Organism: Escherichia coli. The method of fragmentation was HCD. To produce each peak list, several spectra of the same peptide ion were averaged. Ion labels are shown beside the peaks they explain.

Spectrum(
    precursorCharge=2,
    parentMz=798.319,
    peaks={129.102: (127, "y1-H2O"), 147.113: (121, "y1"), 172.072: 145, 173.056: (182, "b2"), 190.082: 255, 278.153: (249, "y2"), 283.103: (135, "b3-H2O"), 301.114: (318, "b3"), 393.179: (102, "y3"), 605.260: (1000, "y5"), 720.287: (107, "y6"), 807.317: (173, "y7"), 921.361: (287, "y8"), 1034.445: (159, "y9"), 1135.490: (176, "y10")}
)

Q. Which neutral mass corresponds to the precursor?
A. The m/z less the proton mass (1.00728), all multiplied by 2, is 1594.623 Da.

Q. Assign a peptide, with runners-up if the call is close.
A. DGQC(cam)TLNSDPDDMK
Probability: 99%

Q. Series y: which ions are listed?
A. y1, y2, y3, y5, y6, y7, y8, y9 and y10.

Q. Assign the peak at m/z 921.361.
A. The ion y8 accounts for m/z 921.361: the last 8 residues (NSDPDDMK), charge 1+.